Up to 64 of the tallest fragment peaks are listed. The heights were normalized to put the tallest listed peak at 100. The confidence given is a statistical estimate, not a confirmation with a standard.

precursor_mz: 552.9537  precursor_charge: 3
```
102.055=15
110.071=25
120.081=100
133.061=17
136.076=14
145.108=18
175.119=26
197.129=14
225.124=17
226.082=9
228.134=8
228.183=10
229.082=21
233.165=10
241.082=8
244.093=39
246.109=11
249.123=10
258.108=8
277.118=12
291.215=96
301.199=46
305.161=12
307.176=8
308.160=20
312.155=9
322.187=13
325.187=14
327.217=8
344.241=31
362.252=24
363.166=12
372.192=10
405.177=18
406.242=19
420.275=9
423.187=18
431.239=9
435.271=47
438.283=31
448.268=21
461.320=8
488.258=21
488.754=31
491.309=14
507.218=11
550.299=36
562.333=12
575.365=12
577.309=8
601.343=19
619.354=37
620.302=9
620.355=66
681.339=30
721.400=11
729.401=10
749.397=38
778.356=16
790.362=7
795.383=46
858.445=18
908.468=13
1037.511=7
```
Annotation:
  175.119 y1 +R
  322.187 y2 +F
  435.271 y3 +L
  550.299 y4 +D
  681.339 y5 +M
  795.383 y6 +N
  908.468 y7 +L
  1037.511 y8 +E
  344.241 b2 +AK[iTRAQ4plex]
  491.309 b3 +F
  620.355 b4 +E
  749.397 b5 +E
  305.161 y2-NH3
  778.356 y6-NH3
  327.217 b2-NH3
  721.400 a5
  102.055 immonium E
  120.081 immonium F
  145.108 whole tag
Potential peptides:
1. AK[iTRAQ4plex]FEELNMDLFR, probability 0.99
Mods: an iTRAQ 4-plex tag on K2 | Molecular formula: C72[13C]3H117N18[15N]O21S | Calculated mass: 1655.8463 Da | Error: -4.2 ppm | Backbone bonds with an ion: 10 of 11 | Precursor neutral mass: 1655.839 Da | Order not fixed by the main ion series: A1-K2

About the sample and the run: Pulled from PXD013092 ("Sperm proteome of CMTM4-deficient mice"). Source organism: Mus musculus. Sample conditions: material: sperm; itraq mix: Cmtm4 knockout and wild type. The sample was digested using trypsin. These spectra were measured on Q Exactive.